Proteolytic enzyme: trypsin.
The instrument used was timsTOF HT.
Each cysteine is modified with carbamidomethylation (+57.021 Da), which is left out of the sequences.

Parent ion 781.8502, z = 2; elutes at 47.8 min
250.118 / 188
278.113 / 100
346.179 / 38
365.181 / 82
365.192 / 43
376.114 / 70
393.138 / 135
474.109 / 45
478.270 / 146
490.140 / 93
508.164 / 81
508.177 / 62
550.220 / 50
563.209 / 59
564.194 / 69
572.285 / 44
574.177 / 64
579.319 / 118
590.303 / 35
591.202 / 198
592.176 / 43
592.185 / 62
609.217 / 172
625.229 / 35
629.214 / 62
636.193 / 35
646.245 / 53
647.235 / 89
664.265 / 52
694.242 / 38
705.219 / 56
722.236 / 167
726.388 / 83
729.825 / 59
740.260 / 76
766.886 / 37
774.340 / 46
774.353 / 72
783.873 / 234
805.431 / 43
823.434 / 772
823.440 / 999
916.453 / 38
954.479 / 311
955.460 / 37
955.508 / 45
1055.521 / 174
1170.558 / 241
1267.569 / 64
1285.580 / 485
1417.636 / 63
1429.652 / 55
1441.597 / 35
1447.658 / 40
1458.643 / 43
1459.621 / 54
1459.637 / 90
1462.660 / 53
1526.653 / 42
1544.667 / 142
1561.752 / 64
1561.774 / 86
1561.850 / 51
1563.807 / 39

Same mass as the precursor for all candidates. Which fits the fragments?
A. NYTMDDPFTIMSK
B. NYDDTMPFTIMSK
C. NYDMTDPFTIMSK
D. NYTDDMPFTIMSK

Answer: B

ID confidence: almost certain
Fragment annotation:
ion	m/z
y3	365.181
y4	478.270
y5	579.319
y6	726.388
y7	823.440
y8	954.479
y9	1055.521
y10	1170.558
y11	1285.580
b2	278.113
b3	393.138
b4	508.164
b5	609.217
b6	740.260
y7-H2O	805.431
y11-H2O	1267.569
b3-NH3	376.114
b5-H2O	591.202
b5-NH3	592.185
b6-H2O	722.236
a2	250.118
int(PFT)	346.179
int(PFTIM)	590.303